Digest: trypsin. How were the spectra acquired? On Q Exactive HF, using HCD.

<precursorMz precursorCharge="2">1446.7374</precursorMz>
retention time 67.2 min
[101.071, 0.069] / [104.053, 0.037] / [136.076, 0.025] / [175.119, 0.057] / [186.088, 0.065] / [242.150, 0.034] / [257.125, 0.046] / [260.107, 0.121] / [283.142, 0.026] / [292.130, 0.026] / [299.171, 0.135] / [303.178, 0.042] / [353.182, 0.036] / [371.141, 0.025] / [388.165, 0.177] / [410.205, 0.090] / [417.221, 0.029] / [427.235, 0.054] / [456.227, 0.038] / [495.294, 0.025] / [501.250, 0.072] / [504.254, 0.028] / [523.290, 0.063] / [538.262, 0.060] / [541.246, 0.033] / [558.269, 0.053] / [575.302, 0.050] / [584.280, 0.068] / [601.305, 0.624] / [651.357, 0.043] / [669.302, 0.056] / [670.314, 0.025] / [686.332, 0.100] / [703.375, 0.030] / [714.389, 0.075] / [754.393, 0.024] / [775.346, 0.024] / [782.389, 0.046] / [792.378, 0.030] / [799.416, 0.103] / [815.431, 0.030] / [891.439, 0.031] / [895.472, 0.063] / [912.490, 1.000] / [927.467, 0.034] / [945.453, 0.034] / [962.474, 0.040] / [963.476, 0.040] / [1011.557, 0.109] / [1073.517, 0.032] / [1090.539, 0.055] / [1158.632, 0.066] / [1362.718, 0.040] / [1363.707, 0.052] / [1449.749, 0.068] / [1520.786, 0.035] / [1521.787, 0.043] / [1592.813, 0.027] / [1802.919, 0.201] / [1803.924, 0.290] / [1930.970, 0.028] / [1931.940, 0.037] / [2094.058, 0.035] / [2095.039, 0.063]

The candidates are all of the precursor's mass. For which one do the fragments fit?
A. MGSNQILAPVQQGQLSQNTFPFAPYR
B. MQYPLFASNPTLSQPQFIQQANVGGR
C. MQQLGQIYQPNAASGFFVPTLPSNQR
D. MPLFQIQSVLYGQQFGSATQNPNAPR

MQQLGQIYQPNAASGFFVPTLPSNQR, listed as C. Matched b and y ion counts: 1 for A, 2 for B, 24 for C and 1 for D.

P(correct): 99%
Peak identities: 101.071 [Q immonium]; 104.053 [M immonium]; 136.076 [Y immonium]; 175.119 [y1]; 186.088 [int(GQ)]; 242.150 [int(QL)]; 257.125 [int(QQ)]; 260.107 [b2]; 283.142 [int(PNA)]; 292.130 [int(YQ)]; 299.171 [int(QLG)]; 303.178 [y2]; 371.141 [b3-NH3]; 388.165 [b3]; 417.221 [y3]; 501.250 [b4]; 504.254 [y4]; 541.246 [b5-NH3]; 558.269 [b5]; 584.280 [y5-NH3]; 601.305 [y5]; 669.302 [b6-NH3]; 686.332 [b6]; 714.389 [y6]; 782.389 [b7-NH3]; 799.416 [b7]; 815.431 [y7]; 895.472 [y8-NH3]; 912.490 [y8]; 945.453 [b8-NH3]; 962.474 [b8]; 963.476 [b8 isotope]; 1011.557 [y9]; 1073.517 [b9-NH3]; 1090.539 [b9]; 1158.632 [y10]; 1362.718 [y12]; 1449.749 [y13]; 1520.786 [y14]; 1521.787 [y14 isotope]; 1802.919 [y17]; 1803.924 [y17 isotope]; 1930.970 [y18]; 2094.058 [y19]